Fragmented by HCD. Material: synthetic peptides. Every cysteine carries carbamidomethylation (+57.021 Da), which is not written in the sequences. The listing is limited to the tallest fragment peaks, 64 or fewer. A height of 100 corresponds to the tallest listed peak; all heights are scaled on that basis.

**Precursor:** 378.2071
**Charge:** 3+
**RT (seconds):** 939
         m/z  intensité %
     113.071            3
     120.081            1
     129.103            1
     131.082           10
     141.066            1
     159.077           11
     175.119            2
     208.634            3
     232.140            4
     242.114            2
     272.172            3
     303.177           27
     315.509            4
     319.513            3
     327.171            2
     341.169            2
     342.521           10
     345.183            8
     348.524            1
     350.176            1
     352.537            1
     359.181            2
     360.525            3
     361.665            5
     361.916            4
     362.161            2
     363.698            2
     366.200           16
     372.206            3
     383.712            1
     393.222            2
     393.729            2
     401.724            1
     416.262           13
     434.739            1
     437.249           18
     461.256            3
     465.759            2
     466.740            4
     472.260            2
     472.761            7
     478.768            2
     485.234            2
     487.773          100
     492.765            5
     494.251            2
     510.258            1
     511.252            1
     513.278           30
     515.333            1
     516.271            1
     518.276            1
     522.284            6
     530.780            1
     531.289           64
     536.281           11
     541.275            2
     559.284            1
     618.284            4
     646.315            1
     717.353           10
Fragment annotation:
y1 +R 175.119
y2 +G 232.140
y3 +A 303.177
y4 +I 416.262
y4^2 208.634
y5 +V 515.333
y7^2 +RD 393.729
y8^2 +S 437.249
y9^2 +T 487.773
y10^2 +S 531.289
b2 +AS 159.077
b6 618.284
b7 +V 717.353
b7^2 359.181
y9-H2O^2 478.768
y10-H2O^2 522.284
b2-H2O 141.066
b3-H2O 242.114
b7-H2O^2 350.176
a2 131.082
prec-H2O^3 372.206
Ranking:
1) ASTSRDVIAGR (confident, 99%)
PTMs: none | Mass error: -0.1 ppm | Cleavages seen: 9 of 10 | Order not shown by the fragments: R5-D6